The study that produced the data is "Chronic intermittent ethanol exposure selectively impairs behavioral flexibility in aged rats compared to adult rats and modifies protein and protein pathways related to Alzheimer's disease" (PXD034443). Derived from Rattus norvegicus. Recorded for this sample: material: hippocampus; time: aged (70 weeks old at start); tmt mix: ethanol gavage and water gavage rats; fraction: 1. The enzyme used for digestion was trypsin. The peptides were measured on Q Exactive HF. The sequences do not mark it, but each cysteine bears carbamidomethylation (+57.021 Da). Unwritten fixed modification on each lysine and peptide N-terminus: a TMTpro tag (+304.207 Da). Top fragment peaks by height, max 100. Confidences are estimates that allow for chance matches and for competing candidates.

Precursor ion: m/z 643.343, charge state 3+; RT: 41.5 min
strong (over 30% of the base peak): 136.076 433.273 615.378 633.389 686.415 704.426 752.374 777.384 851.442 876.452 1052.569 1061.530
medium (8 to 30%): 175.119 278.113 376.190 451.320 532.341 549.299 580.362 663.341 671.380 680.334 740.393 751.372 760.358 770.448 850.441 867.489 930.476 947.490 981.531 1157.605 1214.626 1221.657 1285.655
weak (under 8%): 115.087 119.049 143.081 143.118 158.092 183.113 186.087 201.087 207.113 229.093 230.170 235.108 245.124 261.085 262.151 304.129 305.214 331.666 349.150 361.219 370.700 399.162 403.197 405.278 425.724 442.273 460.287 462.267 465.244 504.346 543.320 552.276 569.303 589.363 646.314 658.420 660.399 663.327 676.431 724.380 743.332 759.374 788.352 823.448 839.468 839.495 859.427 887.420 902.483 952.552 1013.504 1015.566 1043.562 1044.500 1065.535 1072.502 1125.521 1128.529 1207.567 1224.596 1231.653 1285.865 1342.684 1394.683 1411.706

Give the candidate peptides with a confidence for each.
QVTAYNAVNNSTVSR
Confidence in the match: 0.99
Other possibilities: none close

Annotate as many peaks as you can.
{"175.119": "y1 +R", "262.151": "y2 +S", "361.219": "y3 +V", "462.267": "y4 +T", "549.299": "y5 +S", "663.341": "y6 +N", "777.384": "y7 +N", "876.452": "y8 +V", "947.490": "y9 +A", "1061.530": "y10 +N", "1224.596": "y11 +Y", "433.273": "b1 +Q", "532.341": "b2 +V", "633.389": "b3 +T", "704.426": "b4 +A", "867.489": "b5 +Y", "981.531": "b6 +N", "1052.569": "b7 +A", "158.092": "y1-NH3", "245.124": "y2-NH3", "646.314": "y6-NH3", "759.374": "y7-H2O", "760.358": "y7-NH3", "859.427": "y8-NH3", "465.244": "y9-H2O^2", "1044.500": "y10-NH3", "1207.567": "y11-NH3", "615.378": "b3-H2O", "686.415": "b4-H2O", "405.278": "a1", "504.346": "a2", "676.431": "a4", "839.495": "a5", "186.087": "internal NA", "207.113": "internal AY-CO", "229.093": "internal NN", "235.108": "internal AY", "278.113": "internal YN", "349.150": "internal AYN", "136.076": "Y immonium", "305.214": "tag ion"}

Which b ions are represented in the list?
b1, b2, b3, b4, b5, b6 and b7.